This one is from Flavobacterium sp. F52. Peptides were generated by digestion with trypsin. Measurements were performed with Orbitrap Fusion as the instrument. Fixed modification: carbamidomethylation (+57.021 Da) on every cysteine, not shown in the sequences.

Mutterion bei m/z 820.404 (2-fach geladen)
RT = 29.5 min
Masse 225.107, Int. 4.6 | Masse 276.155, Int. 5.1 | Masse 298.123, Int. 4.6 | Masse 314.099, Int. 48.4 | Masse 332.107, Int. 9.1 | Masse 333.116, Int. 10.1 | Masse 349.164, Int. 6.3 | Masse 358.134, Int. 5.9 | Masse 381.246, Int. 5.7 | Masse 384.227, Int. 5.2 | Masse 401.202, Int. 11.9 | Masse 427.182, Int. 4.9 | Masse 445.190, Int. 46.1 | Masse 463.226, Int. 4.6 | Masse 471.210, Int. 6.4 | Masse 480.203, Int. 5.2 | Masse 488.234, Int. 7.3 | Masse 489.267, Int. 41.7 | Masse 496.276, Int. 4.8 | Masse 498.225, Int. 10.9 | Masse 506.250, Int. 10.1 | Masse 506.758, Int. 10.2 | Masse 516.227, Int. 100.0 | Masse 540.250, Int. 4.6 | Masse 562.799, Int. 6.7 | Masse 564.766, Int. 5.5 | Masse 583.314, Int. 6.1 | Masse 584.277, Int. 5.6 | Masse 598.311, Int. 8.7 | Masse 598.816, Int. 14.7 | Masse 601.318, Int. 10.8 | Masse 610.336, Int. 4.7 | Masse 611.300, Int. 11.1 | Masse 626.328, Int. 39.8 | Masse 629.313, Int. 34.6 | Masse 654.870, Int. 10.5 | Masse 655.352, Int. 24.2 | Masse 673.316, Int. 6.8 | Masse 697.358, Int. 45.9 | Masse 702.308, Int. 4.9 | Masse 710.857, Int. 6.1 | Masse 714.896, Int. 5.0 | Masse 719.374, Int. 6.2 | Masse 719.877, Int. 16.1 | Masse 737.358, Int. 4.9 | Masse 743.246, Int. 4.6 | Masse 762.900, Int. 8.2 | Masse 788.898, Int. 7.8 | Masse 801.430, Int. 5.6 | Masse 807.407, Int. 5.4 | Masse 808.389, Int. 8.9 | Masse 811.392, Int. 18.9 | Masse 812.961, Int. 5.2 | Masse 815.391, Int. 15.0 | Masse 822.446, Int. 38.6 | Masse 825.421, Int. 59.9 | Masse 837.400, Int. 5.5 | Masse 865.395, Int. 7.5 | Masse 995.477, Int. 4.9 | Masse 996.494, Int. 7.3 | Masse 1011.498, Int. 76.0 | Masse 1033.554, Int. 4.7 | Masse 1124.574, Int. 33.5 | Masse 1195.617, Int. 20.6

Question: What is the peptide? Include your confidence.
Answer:
1. DSELALWQAHNVEK (99%)

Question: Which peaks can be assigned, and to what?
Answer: {"276.155": "y2", "489.267": "y4", "626.328": "y5", "697.358": "y6", "825.421": "y7", "1011.498": "y8", "506.250": "y8++", "1124.574": "y9", "562.799": "y9++", "1195.617": "y10", "598.311": "y10++", "654.870": "y11++", "719.374": "y12++", "762.900": "y13++", "332.107": "b3", "445.190": "b4", "516.227": "b5", "629.313": "b6", "815.391": "b7", "807.407": "y7-H2O", "808.389": "y7-NH3", "710.857": "y12-NH3++", "314.099": "b3-H2O", "427.182": "b4-H2O", "498.225": "b5-H2O", "611.300": "b6-H2O", "996.494": "b9-H2O", "488.234": "a5", "601.318": "a6", "811.392": "precursor-H2O++", "401.202": "int SELA"}

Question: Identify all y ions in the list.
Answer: y2, y4, y5, y6, y7, y8, y9, y10, y11, y12 and y13.

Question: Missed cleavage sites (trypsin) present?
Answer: None present.